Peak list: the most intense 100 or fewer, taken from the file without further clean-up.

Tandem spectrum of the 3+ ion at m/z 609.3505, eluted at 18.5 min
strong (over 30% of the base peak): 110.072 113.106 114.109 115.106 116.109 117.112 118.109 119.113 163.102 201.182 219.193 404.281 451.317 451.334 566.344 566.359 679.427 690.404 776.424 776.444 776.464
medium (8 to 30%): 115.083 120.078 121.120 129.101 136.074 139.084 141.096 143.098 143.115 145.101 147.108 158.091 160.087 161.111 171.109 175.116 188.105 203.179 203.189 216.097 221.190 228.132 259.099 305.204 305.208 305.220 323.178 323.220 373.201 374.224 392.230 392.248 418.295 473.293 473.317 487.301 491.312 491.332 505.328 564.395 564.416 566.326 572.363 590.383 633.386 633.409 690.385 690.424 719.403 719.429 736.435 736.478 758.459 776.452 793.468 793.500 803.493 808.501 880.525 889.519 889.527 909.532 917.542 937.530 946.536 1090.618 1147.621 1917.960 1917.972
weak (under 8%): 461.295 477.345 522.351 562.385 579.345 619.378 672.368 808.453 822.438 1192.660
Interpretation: [iTRAQ8plex]-VSVEGLGSGGIDK[iTRAQ8plex] - 99%
Modified residues: an iTRAQ 8-plex tag on the N-terminus and an iTRAQ 8-plex tag on K13
Molecular formula: C65[13C]14H136N20[15N]2O26
Monoisotopic mass: 1825.0407 Da
Error: -6.0 ppm
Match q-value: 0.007
Measured neutral mass: 1825.030 Da
Peak assignments:
m/z 451.317: y1
m/z 566.344: y2
m/z 679.427: y3
m/z 793.468: y5
m/z 937.530: y7
m/z 404.281: b1
m/z 491.312: b2
m/z 590.383: b3
m/z 719.429: b4
m/z 776.444: b5
m/z 889.527: b6
m/z 946.536: b7
m/z 1090.618: b9
m/z 1147.621: b10
m/z 473.293: b2-H2O
m/z 572.363: b3-H2O
m/z 562.385: a3
m/z 228.132: internal-GLG
m/z 113.106: tag reporter
m/z 114.109: tag reporter
m/z 115.106: tag reporter
m/z 116.109: tag reporter
m/z 117.112: tag reporter
m/z 118.109: tag reporter
m/z 119.113: tag reporter
m/z 121.120: tag reporter

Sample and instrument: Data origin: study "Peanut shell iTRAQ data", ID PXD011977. Source species: Arachis hypogaea. Sample details: run type: fraction series; material: shell; extract: high-pH reversed-phase peptide fraction; itraq channels: mixed treatment conditions. enzyme=trypsin. Instrument | TripleTOF 5600.